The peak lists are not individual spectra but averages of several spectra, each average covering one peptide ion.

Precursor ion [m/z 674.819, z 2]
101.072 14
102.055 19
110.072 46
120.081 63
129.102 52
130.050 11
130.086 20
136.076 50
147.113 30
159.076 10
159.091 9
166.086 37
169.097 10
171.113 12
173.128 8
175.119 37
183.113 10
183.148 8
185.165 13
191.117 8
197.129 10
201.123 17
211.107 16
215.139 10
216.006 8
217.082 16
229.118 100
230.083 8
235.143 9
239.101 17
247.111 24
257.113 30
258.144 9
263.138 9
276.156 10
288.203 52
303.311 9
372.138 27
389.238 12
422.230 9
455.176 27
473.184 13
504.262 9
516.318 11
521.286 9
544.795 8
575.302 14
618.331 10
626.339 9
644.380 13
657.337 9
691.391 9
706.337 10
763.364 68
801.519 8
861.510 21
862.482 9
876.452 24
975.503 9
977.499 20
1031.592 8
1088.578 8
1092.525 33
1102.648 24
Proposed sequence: [Acetyl]-DVDTLGMADIEK
P(correct): 0.99
Elemental formula: C56H93N13O23S
Share of listed intensity explained: 44%
Protein: Dihydrolipoyllysine-residue succinyltransferase component of 2-oxoglutarate dehydrogenase complex (sucB, P0AFG6)
Protein positions: 286-297
Taxon: Escherichia coli
Fragment annotation: a2 at 229.12; y7 at 763.36; y1-H2O at 129.10; y10 at 1092.53; b2 at 257.11; y1 at 147.11; b4-H2O at 455.18; b3 at 372.14; y8 at 876.45; y1-NH3 at 130.09; y9 at 977.50; imm. E at 102.06; b2-H2O at 239.10; y5 at 575.30; b4 at 473.18; y3 at 389.24; a1 at 130.05; y2 at 276.16; y6 at 706.34; y2-H2O at 258.14; y4 at 504.26

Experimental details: The sample originates from Escherichia coli. Fragment ions were generated by HCD.